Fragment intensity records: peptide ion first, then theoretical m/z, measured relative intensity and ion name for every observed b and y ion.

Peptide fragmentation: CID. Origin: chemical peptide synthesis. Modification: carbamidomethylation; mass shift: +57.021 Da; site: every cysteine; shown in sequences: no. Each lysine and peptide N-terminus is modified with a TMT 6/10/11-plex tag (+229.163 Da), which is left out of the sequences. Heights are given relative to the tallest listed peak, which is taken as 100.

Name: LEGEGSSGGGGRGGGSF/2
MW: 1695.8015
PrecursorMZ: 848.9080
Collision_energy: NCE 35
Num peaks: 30
343.254 12 b1
367.161 1 y4
424.183 2 y5
472.297 25 b2
520.231 1 y13++
529.318 9 b3
580.284 3 y6
613.263 2 y15++
637.305 28 y7
658.361 33 b4
665.831 7 b13++
677.785 4 y16++
694.327 10 y8
715.382 12 b5
722.853 12 b15++
751.348 11 y9
766.369 100 b16++
802.414 13 b6
808.370 15 y10
889.446 9 b7
895.402 6 y11
946.468 7 b8
982.434 7 y12
1003.489 10 b9
1039.455 35 y13
1060.511 8 b10
1117.532 7 b11
1168.498 4 y14
1225.519 37 y15
1354.562 18 y16

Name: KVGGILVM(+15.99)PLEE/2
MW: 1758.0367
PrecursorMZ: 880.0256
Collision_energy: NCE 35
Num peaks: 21
277.103 2 y2
390.187 1 y3
487.240 42 y4
513.857 20 b6++
563.392 30 b7++
587.428 6 b1
634.275 14 y5
636.909 93 b8++
685.436 3 b9++
686.497 7 b2
733.344 2 y6
741.978 45 b10++
743.518 6 b3
800.539 2 b4
806.499 100 b11++
846.428 3 y7
913.624 20 b5
1026.708 22 b6
1125.776 63 b7
1172.623 1 y11
1272.811 70 b8

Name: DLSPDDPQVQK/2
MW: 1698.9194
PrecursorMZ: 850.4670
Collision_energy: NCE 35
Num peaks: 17
345.197 10 b1
376.276 4 y1
458.281 8 b2
504.334 6 y2
545.313 16 b3
603.403 4 y3
757.393 26 b5
828.514 100 y5
872.420 82 b6
943.541 19 y6
1058.568 1 y7
1097.531 2 b8
1155.621 18 y8
1196.600 3 b9
1242.653 6 y9
1324.658 3 b10
1355.737 4 y10